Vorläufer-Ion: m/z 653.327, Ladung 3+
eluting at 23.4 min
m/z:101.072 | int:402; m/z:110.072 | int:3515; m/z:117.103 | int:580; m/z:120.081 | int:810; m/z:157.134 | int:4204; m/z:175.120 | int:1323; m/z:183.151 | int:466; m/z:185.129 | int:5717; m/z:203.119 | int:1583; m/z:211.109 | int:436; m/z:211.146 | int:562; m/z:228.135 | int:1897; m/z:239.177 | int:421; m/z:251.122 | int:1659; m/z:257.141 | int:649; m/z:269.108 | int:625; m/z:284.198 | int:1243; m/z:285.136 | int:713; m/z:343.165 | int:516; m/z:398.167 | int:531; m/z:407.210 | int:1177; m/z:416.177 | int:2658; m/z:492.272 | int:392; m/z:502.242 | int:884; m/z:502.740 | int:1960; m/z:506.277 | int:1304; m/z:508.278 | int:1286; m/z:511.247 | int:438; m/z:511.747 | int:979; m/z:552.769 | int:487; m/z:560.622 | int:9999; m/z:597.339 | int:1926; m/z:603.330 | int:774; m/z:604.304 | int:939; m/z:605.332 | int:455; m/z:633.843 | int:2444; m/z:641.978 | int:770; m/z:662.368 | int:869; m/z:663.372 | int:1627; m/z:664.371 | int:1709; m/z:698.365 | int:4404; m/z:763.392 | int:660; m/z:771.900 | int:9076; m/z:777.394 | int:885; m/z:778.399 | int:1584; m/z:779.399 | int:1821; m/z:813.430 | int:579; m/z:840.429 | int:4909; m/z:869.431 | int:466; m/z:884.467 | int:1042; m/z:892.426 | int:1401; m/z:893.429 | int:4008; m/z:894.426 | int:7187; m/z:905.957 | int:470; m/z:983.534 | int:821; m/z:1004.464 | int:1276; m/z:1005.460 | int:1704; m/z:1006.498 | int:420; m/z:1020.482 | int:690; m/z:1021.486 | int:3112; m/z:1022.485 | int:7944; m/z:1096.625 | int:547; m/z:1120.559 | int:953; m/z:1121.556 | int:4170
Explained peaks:
- 175.120: y1
- 603.330: y5
- 869.431: y7
- 605.332: y10++
- 633.843: y11++
- 698.365: y12++
- 771.900: y13++
- 840.429: y14++
- 560.622: y14+++
- 905.957: y15++
- 604.304: y15+++
- 416.177: b3
- 892.426: b15++
- 763.392: y13-NH3++
- 398.167: b3-H2O
- 251.122: a2
- 110.072: imm. H
- 120.081: imm. F
Peptide call: FMHFEGAIRHESPLMR, probability 99%
Modified residues: none | Taxon: Methanococcus maripaludis
Likely co-fragmented peptide: ALVQDDGVVTMR [z=2] - b2 185.129, b3 284.198, y3 407.210, y4 506.277, y6 662.368, y7 777.394, y9 1020.482

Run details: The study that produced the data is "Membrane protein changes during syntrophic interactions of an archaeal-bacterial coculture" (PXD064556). Organisms in this study: Nitratidesulfovibrio vulgaris str. Hildenborough and Methanococcus maripaludis S2. Protein cleavage by trypsin. Measured on Orbitrap Exploris 480 (HCD).